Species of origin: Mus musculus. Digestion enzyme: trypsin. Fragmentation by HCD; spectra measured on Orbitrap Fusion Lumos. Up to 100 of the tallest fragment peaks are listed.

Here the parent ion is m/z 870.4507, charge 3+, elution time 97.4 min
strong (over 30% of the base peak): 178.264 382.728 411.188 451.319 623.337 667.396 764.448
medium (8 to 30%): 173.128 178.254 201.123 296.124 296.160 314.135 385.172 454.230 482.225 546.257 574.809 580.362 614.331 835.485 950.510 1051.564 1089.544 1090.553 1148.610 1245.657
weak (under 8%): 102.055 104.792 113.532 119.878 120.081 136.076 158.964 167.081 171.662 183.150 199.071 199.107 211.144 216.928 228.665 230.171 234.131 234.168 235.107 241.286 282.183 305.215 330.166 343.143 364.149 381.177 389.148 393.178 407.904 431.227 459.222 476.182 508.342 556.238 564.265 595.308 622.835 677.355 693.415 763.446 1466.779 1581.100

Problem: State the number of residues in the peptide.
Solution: Residues: 21.

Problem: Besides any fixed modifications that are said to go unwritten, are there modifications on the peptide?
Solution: Yes. To report: carbamidomethylation on C8 and a TMTpro tag on K21.

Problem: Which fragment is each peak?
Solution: 451.319 y1 | 580.362 y2 | 667.396 y3 | 764.448 y4 | 382.728 y4++ | 835.485 y5 | 950.510 y6 | 1051.564 y7 | 1148.610 y8 | 574.809 y8++ | 1245.657 y9 | 623.337 y9++ | 201.123 b2 | 330.166 b3 | 564.265 b5 | 677.355 b6 | 614.331 y9-H2O++ | 546.257 b5-H2O | 173.128 a2 | 183.150 int LP-CO | 199.107 int PT | 211.144 int LP | 235.107 int SF | 296.124 int PTD-H2O | 296.160 int PPT | 314.135 int PTD | 364.149 int ESF | 385.172 int PTDA | 389.148 int LDC(+57.02) | 411.188 int PPTD | 476.182 int LDC(+57.02)S | 482.225 int PPTDA | 102.055 E immonium | 120.081 F immonium | 305.215 whole tag

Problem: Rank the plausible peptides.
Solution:
#1 SLESFLDC(+57.02)SLVLPPTDAPSEK(+304.21), near certain

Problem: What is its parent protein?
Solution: Band 3 anion transport protein (Slc4a1, P04919), residues 323 to 343.

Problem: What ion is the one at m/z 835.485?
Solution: m/z 835.485 is due to y5, that is, the last 5 residues (APSEK), charge 1+.

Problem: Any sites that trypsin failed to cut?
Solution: Count: 0.